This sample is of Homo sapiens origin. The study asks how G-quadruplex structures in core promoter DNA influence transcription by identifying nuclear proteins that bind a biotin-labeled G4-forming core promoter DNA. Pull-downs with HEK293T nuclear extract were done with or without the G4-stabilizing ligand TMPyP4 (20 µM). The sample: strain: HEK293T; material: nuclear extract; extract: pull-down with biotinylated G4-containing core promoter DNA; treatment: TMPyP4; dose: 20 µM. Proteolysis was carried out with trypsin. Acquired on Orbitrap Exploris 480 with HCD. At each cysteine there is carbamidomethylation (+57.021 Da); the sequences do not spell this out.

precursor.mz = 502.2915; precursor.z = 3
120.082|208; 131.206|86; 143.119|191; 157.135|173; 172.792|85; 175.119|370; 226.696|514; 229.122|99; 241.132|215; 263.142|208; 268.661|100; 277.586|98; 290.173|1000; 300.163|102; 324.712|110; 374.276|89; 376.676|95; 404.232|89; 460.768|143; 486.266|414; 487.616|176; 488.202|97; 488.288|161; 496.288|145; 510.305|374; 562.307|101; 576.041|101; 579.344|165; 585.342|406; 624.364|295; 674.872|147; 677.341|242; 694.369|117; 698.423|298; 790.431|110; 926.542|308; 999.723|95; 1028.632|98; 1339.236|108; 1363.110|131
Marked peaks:
| m/z | ion |
|---|---|
| 120.082 | Imm-F |
| 175.119 | y1 |
| 229.122 | ID internal |
| 241.132 | b2-NH3 |
| 290.173 | y4²⁺ |
| 404.232 | y6²⁺ |
| 460.768 | y7²⁺ |
| 486.266 | b4 |
| 496.288 | p-H2O³⁺ |
| 510.305 | y8²⁺ |
| 562.307 | y4-NH3 |
| 579.344 | y4 |
| 585.342 | b5 |
| 624.364 | y10²⁺ |
| 677.341 | y5-NH3 |
| 694.369 | y5 |
| 698.423 | b6 |
| 790.431 | y6-NH3 |
| 926.542 | b8 |
Best hit: TRIDVLLDTFRR
Confidence in the match: confident
PTMs: none | Elemental formula: C66H113N21O19 | Calculated monoisotopic mass: 1503.8522 Da | Precursor mass error: +0.3 ppm | Intensity explained: 63% | Backbone bonds with an ion: 7 of 11 | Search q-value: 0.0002 | Protein match: Activating signal cointegrator 1 complex subunit 1 (ASCC1, Q8N9N2) | Protein's organism: Homo sapiens | Observed mass: 1503.853 Da | Stretches of unproven order: T1-R2, I3-D4, T9-R11